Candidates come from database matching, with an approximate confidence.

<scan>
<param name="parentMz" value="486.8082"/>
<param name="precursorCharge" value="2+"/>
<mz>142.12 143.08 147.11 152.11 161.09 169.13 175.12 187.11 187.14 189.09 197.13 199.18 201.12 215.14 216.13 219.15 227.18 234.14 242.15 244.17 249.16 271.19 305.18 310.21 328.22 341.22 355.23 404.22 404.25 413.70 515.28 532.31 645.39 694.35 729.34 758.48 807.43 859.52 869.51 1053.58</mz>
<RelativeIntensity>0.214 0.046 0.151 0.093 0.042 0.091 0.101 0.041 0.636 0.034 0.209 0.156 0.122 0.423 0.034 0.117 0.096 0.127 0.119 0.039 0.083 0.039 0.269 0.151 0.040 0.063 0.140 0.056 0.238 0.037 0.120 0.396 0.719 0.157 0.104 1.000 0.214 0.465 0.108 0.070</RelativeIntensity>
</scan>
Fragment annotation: 147.11 is y1; 234.14 is y2; 305.18 is y3; 404.25 is y4; 532.31 is y5; 645.39 is y6; 758.48 is y7; 859.52 is y8; 215.14 is b2; 328.22 is b3; 216.13 is y2-H2O; 515.28 is y5-NH3; 197.13 is b2-H2O; 310.21 is b3-H2O; 187.14 is a2; 199.18 is int(LL-CO); 227.18 is int(LL); 242.15 is int(LQ); 341.22 is int(LQV); 355.23 is int(LLQ)
Plausible peptides:
* LTLLQVASK - 0.99
Molecular formula: C44H81N11O13 | Monoisotopic mass: 971.6015 Da | Backbone bonds with an ion: 8 of 8 | From protein: Chromosome-associated kinesin KIF4 (Kif4, P33174) | Location: 995-1003 | Residues whose order the peaks leave open: none

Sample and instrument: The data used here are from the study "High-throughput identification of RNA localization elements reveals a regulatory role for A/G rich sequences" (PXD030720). Taxonomy: Mus musculus. Conditions of this sample: material: RNA pull-down eluate from differentiated neuronal cell lysate; extract: desthiobiotinylated RNA affinity purification. Digestion of the proteins employed trypsin. Run on Q Exactive HF. The software merged each recognised isotope cluster into one peak at charge 1.